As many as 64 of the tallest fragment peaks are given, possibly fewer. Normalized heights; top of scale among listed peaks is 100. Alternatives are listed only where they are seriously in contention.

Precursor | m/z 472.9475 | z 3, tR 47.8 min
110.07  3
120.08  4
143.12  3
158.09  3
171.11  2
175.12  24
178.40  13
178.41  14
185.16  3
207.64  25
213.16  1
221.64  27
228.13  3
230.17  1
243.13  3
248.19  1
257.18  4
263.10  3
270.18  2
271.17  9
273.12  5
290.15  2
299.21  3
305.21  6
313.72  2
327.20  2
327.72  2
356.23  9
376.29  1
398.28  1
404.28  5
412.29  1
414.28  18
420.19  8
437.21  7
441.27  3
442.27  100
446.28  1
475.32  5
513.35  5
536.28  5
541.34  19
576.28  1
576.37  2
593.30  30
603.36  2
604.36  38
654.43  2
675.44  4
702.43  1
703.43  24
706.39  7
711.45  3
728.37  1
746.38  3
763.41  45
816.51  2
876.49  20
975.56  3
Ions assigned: b1 442.27 | y7 763.41 | y5 593.30 | b1^2 221.64 | y1 175.12 | y8 876.49 | b2 541.34 | a1 414.28 | b2^2 271.17 | b4^2 356.23 | y3-NH3 420.19 | y6 706.39 | y3 437.21 | cleaved tag 305.21 | a2 513.35 | y2-NH3 273.12 | y4 536.28 | immonium F 120.08 | b4 711.45 | immonium H 110.07 | GLG internal 228.13 | VL-CO internal 185.16 | y9 975.56 | y7-NH3 746.38 | LG-CO internal 143.12 | FD internal 263.10 | y1-NH3 158.09 | GLGV internal 327.20 | b3 654.43 | LG internal 171.11 | y2 290.15 | b3^2 327.72 | VLG internal 270.18 | y5-NH3 576.28 | VL internal 213.16
Match: (tmtpro)-HVLGLGVFDR [99%]
Mods: a TMTpro tag on the N-terminus; Calculated mass: 1415.8210 Da; Mass error: -0.2 ppm; Intensity explained: 71%; Backbone bonds with an ion: 9 of 9; Protein's organism: Homo sapiens; Termini: one end was not made by the enzyme; Residues the ladder does not order: none

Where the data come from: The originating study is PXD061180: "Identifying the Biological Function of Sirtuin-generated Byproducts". Derived from Homo sapiens. Conditions of this sample: strain: HCT116; material: cell lysate; extract: soluble fraction after 48-58 °C heat gradient; multiplexed treatments: water control, O-acetyl-ADP-ribose, ADP-ribose, nicotinamide, NAD, AMP (1 mM each). Cleaved with trypsin. Precursors were fragmented using HCD; instrument: Orbitrap Fusion Lumos.